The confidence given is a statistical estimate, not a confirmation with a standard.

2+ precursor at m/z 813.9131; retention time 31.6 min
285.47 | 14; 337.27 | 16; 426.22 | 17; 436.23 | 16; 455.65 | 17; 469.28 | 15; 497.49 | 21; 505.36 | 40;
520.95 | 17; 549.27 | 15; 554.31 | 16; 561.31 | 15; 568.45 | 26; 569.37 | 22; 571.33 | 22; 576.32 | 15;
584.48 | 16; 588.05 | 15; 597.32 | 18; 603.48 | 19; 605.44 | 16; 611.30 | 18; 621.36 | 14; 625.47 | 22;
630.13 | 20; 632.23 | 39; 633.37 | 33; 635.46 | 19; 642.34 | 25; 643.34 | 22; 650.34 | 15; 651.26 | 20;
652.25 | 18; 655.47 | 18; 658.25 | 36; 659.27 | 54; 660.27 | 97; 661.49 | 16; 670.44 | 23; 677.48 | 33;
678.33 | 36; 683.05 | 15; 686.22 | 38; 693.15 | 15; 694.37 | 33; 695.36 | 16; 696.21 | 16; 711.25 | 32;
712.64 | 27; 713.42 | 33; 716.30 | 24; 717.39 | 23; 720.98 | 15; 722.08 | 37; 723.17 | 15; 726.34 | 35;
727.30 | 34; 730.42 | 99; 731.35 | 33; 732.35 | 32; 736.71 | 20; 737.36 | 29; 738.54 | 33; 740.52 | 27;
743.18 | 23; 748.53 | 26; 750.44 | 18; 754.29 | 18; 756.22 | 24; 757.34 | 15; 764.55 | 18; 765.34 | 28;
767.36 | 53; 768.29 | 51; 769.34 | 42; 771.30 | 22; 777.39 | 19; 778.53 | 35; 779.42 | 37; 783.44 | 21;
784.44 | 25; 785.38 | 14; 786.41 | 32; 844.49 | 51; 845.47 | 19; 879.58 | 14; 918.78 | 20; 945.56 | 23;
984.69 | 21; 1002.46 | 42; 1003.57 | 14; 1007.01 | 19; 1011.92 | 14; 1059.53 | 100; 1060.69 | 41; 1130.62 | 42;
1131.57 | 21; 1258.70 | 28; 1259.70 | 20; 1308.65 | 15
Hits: {"AIALQAGGTNPQGEGSR": "99%"}
Modifications: none | Calculated mass: 1625.8121 Da | Bonds covered: 11 of 16 | Organism: Trypanosoma cruzi | Measured neutral mass: 1625.812 Da
Peak labels: 497.49 b5, 505.36 y5, 568.45 b6, 625.47 b7, 722.08 y15++, 730.42 y7, 731.35 y7 isotope, 778.53 y16++, 783.44 b9, 844.49 y8, 845.47 y8 isotope, 879.58 b10-H2O, 945.56 y9, 1002.46 y10, 1003.57 y10 isotope, 1059.53 y11, 1060.69 y11 isotope, 1130.62 y12, 1131.57 y12 isotope, 1258.70 y13, 1259.70 y13 isotope, 1308.65 b14

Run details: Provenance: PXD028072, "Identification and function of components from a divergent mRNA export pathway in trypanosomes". This sample is of Trypanosoma cruzi Dm28c origin. Conditions of this sample: strain: Dm28c; genotype: wild type. Protease for the digest: trypsin. Mass spectrometer used: LTQ Orbitrap XL ETD. Fragment masses are of low resolution, good to about 0.5 m/z.